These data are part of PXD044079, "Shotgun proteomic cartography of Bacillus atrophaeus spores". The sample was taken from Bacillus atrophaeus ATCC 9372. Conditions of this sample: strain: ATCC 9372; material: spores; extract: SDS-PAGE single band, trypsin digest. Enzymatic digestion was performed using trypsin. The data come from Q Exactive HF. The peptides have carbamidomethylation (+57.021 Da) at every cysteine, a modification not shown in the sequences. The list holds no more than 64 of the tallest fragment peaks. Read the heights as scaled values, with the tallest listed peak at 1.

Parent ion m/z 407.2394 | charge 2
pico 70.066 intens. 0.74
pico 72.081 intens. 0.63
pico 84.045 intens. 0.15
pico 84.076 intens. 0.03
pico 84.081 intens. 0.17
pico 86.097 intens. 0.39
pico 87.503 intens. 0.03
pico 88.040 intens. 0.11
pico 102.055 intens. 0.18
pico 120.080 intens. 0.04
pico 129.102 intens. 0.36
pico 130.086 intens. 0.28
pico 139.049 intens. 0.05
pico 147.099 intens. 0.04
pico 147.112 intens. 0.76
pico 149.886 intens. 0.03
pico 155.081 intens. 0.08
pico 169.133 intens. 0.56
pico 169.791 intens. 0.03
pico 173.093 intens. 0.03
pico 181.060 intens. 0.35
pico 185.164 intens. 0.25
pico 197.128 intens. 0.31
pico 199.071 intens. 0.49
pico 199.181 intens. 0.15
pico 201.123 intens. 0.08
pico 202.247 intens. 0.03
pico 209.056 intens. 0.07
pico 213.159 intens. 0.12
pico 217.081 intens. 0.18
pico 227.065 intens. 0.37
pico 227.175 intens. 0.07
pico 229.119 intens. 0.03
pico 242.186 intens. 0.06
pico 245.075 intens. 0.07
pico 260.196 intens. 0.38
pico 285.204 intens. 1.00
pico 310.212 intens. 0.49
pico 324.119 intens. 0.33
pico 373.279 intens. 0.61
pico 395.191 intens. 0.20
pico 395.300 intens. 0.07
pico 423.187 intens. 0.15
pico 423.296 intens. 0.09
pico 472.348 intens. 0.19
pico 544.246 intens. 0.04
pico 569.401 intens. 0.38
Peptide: EDPVLIK
Confidence: 0.99
Modified residues: none; Elemental formula: C37H64N8O12; Theoretical neutral mass: 812.4644 Da; Precursor mass error: -0.2 ppm; Share of listed intensity explained: 85%; Backbone bonds with an ion: 5 of 6; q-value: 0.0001; Neutral mass: 812.464 Da
Labelled peaks: 70.066 (imm P), 72.081 (imm V), 84.045 (imm E-H2O), 84.081 (imm K-NH3), 86.097 (imm L/I), 88.040 (imm D), 102.055 (a1), 129.102 (y1-H2O), 130.086 (y1-NH3), 147.112 (y1), 169.133 (PV-CO internal), 185.164 (VL-CO internal), 197.128 (PV internal), 199.181 (LI-CO internal), 213.159 (VL internal), 217.081 (a2), 227.065 (b2-H2O), 227.175 (LI internal), 242.186 (y2-H2O), 245.075 (b2), 260.196 (y2), 285.204 (y5++), 310.212 (PVL internal), 324.119 (b3-H2O), 373.279 (y3), 423.187 (b4-H2O), 423.296 (PVLI internal), 472.348 (y4), 569.401 (y5)